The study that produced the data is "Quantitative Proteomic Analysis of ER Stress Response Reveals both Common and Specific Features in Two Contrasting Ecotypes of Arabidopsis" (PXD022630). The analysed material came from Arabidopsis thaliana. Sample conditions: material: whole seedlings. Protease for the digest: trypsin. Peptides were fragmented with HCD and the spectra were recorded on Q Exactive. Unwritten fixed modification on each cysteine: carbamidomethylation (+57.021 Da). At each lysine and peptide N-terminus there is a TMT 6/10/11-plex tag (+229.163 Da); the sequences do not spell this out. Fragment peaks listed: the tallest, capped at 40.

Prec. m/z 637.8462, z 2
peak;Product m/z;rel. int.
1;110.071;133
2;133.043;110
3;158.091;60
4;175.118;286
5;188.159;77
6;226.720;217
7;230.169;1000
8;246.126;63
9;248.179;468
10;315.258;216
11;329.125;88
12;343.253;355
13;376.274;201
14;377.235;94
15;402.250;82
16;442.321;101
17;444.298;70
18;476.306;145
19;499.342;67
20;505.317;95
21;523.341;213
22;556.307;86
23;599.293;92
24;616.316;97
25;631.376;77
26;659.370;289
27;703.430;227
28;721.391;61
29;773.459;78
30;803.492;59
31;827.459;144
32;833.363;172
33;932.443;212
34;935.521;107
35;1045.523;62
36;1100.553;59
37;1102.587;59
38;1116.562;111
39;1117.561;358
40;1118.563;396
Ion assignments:
133.043 → imm. C(cam)
158.091 → y1-NH3+
175.118 → y1+
230.169 → intact tag
315.258 → a1+
329.125 → internal CPA
343.253 → b1+
442.321 → b2+
499.342 → b3+
599.293 → y5-NH3+
616.316 → y5+
631.376 → a4+
659.370 → b4+
827.459 → b6+
833.363 → y7+
932.443 → y8+
Candidate: LVGCPACLR
P(correct): 90%
Lower-ranked matches: IVGCPACLR (5%)
Mods: only the fixed ones | Chemical formula: C51[13C]4H96N15[15N]O14S2 | Monoisotopic mass: 1273.6838 Da | Share of listed intensity explained: 49% | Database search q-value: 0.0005 | Neutral mass: 1273.678 Da | Peptide ends: one end was not made by the enzyme | Residues whose order the peaks leave open: P5-A6, C7-L8